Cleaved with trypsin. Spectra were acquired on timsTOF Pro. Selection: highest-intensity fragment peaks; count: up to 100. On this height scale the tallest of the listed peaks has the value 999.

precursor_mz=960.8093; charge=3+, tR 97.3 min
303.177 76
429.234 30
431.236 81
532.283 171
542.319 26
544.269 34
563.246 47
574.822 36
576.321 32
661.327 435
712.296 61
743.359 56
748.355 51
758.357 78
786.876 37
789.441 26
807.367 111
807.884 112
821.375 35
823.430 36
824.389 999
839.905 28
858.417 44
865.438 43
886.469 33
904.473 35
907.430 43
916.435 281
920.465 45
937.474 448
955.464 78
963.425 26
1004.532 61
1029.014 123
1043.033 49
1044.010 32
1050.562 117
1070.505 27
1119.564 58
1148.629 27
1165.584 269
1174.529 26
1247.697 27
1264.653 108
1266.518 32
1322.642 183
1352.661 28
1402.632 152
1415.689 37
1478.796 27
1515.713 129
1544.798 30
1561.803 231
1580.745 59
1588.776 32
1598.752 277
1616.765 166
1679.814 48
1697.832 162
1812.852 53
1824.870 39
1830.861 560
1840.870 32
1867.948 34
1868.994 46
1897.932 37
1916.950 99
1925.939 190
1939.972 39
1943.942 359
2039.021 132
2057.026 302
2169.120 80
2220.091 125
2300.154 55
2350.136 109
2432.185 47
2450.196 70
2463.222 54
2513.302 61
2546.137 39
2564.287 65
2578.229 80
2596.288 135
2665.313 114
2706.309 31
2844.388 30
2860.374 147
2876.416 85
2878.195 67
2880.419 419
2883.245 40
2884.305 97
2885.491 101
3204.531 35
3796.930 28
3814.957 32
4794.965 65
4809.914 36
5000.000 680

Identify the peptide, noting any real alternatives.
SQTTYMPHDILDLTVDLIYETQQR (0.99)

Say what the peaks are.
303.177: y2
429.234: int DLTV
431.236: y3
532.283: y4
563.246: b5-18
661.327: y5
712.296: b6
758.357: b13(2+)
807.367: y6-17
824.389: y6
858.417: b15(2+)
937.474: y7
1029.014: b18(2+)
1050.562: y8
1165.584: y9
1174.529: b10
1264.653: y10
1402.632: b12
1478.796: y12
1515.713: b13
1588.776: a14
1598.752: b14-18
1616.765: b14
1697.832: b15-18
1812.852: b16-18
1830.861: b16
1925.939: b17-18
1943.942: b17
2039.021: b18-18
2057.026: b18
2169.120: y18
2220.091: b19
2300.154: y19
2432.185: b21-18
2450.196: b21
2463.222: y20
2564.287: y21
2578.229: b22
2665.313: y22
2706.309: b23
2880.419: precursor

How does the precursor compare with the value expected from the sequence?
A theoretical m/z of 960.8077 puts the error at +1.7 ppm.

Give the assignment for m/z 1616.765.
Identity of m/z 1616.765: b14 - the first 14 residues (SQTTYMPHDILDLT), charge 1+.

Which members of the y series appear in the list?
y2, y3, y4, y5, y6, y7, y8, y9, y10, y12, y18, y19, y20, y21 and y22.